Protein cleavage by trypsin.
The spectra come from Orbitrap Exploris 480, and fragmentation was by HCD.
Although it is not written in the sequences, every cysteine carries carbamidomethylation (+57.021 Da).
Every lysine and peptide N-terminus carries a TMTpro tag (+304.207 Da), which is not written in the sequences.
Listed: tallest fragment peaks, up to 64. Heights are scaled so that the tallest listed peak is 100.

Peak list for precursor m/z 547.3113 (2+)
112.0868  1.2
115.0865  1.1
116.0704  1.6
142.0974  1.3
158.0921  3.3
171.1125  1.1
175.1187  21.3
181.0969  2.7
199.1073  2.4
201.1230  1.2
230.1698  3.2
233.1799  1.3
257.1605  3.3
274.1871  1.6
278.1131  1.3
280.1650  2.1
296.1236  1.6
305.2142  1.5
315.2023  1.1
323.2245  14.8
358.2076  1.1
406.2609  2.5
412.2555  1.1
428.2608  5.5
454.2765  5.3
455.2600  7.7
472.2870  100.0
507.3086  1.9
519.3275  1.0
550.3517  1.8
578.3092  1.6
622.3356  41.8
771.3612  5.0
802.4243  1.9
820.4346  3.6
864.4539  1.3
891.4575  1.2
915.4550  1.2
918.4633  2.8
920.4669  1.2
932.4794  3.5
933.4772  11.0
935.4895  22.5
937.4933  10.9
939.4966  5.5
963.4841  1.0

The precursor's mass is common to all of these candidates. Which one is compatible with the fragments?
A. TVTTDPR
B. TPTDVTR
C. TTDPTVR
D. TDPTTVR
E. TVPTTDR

The answer is TTDPTVR, option C. Compare the matched b and y ions: 2 for A, 2 for B, 7 for C, 4 for D and 2 for E.

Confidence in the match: 98%
Fragment annotation: Imm-R-17 at 112.0868; y1-17 at 158.0921; int PT-28 at 171.1125; y1 at 175.1187; int PT-18 at 181.0969; int PT at 199.1073; int TV at 201.1230; y2-17 at 257.1605; y2 at 274.1871; tag ion at 305.2142; y3-17 at 358.2076; b1 at 406.2609; y4-18 at 454.2765; y4-17 at 455.2600; y4 at 472.2870; b2 at 507.3086; b3 at 622.3356; b5-18 at 802.4243; b5 at 820.4346